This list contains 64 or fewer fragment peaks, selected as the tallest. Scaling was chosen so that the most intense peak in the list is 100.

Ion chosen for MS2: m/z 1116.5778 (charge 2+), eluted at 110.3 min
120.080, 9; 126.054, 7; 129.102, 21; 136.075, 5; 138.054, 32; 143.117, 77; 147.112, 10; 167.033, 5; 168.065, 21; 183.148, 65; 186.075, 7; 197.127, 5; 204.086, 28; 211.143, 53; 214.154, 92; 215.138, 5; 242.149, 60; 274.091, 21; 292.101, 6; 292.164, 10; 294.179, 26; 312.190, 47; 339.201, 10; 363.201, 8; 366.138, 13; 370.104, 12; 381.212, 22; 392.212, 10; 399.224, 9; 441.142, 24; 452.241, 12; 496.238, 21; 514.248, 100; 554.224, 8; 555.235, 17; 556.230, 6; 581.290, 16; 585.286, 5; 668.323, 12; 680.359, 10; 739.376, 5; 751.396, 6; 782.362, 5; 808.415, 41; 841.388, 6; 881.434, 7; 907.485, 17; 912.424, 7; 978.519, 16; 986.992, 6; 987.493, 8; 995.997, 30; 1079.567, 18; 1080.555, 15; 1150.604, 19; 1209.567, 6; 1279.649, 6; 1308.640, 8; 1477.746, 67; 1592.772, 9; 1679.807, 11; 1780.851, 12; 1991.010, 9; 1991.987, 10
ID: (+57.02)-LAPITSDPTEATAVGAVEASFK (confidence 65%)
Observed mass: 2231.141 Da
Assignments: 120.08 is Imm-F, 129.10 is y1-H2O, 143.12 is a1, 147.11 is y1, 183.15 is int. PI-CO, 197.13 is int. IT-H2O, 211.14 is int. PI, 214.15 is a2, 215.14 is int. IT, 242.15 is b2, 294.18 is y2, 312.19 is int. PIT, 339.20 is b3, 363.20 is y3-H2O, 381.21 is y3, 399.22 is int. PITS, 514.25 is int. PITSD, 581.29 is y5, 680.36 is y6, 739.38 is y15²⁺, 751.40 is y7, 808.42 is y8, 907.49 is y9, 978.52 is y10, 986.99 is y20-H2O²⁺, 987.49 is y20-NH3²⁺, 996.00 is y20²⁺, 1079.57 is y11, 1150.60 is y12, 1279.65 is y13, 1477.75 is y15, 1592.77 is y16, 1679.81 is y17, 1780.85 is y18

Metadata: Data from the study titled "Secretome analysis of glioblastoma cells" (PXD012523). Taxonomy: Homo sapiens. Sample conditions: strain: LN308 glioblastoma cell line; material: conditioned medium (secretome); medium: serum-free DMEM; extract: ethanol-precipitated proteins, tryptic digest. Digestion protease: trypsin. The peptide ions were fragmented by HCD; the mass spectrometer was Q Exactive.